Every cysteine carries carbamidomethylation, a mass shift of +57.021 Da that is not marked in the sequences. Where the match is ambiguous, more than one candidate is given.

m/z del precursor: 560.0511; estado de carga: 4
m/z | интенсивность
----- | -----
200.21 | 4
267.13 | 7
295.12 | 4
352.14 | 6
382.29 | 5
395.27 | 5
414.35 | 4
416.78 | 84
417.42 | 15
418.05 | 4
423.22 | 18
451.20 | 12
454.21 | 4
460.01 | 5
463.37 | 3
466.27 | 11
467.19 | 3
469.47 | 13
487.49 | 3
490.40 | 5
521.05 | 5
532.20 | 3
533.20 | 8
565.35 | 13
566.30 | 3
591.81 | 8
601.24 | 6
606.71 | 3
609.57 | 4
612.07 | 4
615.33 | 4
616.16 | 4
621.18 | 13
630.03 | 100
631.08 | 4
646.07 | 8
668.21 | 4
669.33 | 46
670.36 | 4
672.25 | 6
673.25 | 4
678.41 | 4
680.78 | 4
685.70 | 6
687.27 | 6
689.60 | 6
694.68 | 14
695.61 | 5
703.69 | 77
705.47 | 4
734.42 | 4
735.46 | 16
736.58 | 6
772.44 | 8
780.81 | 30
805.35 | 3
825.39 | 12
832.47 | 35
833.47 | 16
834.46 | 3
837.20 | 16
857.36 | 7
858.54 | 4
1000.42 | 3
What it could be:
* DDKELAKSLGSNFPGIVAFTK - confident, 99%
Elemental formula: C101H161N25O32; Explained intensity: 60%; Taxon: Schizosaccharomyces pombe
Marked peaks:
- y3, 395.27
- y4, 466.27
- y5, 565.35
- y6, 678.41
- y7, 735.46
- y8, 832.47
- y8 2+, 416.78
- b5, 601.24
- b6, 672.25
- b9, 1000.42
- b12 2+, 630.03
- b13 2+, 703.69
- b13 3+, 469.47
- b15 2+, 780.81
- b16 2+, 837.20
- a7, 772.44
- y4 M+1, 467.19
- y5 M+1, 566.30
- y7 M+1, 736.58
- y8 M+1, 833.47

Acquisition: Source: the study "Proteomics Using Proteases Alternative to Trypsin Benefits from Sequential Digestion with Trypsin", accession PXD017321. Species sampled: Schizosaccharomyces pombe OY26. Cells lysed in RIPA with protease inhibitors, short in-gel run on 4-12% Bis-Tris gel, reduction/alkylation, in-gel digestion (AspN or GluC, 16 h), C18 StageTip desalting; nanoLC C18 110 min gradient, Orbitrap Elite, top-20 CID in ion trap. Experimental condition: strain: oy26; material: whole cell lysate; extract: in-gel digest with AspN. Digestion of the proteins employed Asp-N. Mass spectrometer: LTQ Orbitrap Elite. Fragmentation method: CID. The fragment scans are low resolution (about ±0.5 m/z).